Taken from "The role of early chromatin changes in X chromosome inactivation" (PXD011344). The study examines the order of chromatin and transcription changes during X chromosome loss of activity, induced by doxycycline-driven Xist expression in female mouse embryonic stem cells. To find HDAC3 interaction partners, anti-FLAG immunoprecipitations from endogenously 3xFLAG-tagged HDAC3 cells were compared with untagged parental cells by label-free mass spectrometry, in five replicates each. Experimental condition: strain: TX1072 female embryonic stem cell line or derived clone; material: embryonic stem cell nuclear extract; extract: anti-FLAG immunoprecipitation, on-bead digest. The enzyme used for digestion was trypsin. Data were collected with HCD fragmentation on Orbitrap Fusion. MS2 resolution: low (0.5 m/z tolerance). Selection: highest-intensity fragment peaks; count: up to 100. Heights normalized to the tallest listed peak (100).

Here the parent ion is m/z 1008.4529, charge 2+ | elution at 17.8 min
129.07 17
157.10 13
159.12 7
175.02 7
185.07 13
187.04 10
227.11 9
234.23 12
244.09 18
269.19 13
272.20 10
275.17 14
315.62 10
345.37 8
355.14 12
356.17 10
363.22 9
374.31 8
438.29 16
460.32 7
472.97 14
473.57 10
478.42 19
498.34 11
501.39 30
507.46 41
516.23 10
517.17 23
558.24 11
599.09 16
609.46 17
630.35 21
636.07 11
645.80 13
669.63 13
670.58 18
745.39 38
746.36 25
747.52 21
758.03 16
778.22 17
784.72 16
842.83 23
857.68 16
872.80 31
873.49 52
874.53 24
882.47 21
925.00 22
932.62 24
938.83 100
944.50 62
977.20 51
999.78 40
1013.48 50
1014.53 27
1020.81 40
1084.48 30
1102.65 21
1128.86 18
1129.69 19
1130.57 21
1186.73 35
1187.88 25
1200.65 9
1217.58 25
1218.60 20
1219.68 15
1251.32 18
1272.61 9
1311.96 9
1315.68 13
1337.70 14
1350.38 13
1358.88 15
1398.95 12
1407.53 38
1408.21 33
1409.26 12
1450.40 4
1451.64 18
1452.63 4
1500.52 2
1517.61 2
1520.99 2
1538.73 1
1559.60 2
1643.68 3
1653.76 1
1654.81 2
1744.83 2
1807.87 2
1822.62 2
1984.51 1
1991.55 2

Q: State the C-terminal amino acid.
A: Lysine, symbol K.

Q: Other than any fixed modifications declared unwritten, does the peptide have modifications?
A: No reportable modification.

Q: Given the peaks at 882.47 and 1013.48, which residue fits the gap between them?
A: The spacing comes out at 131.01. That corresponds to methionine (M), residue mass 131.04.

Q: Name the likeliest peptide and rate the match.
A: {"GVDNGRAPDMAPEEVDESK": 0.99}

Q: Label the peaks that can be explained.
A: 129.07 -> a2 or y1-H2O, 157.10 -> b2, 234.23 -> y2, 244.09 -> a3, 272.20 -> b3, 363.22 -> y3, 460.32 -> y4-H2O, 478.42 -> y4, 507.46 -> b10^2, 599.09 -> b6, 670.58 -> b7, 872.80 -> y16^2, 882.47 -> b9, 932.62 -> y8, 999.78 -> prec-H2O^2, 1013.48 -> b10, 1014.53 -> b10+i, 1084.48 -> b11, 1538.73 -> b15, 1653.76 -> b16, 1654.81 -> b16+i, 1744.83 -> y16

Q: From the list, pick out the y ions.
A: y2, y3, y4, y8 and y16.

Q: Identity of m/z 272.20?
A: The ion b3 gives the peak at m/z 272.20; it corresponds to the first 3 residues (GVD), charge 1+.

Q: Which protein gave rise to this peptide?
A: Neurabin-2 (Ppp1r9b, Q6R891), residues 365 to 383.

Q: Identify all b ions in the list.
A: b2, b3, b6, b7, b9, b10, b11, b15 and b16.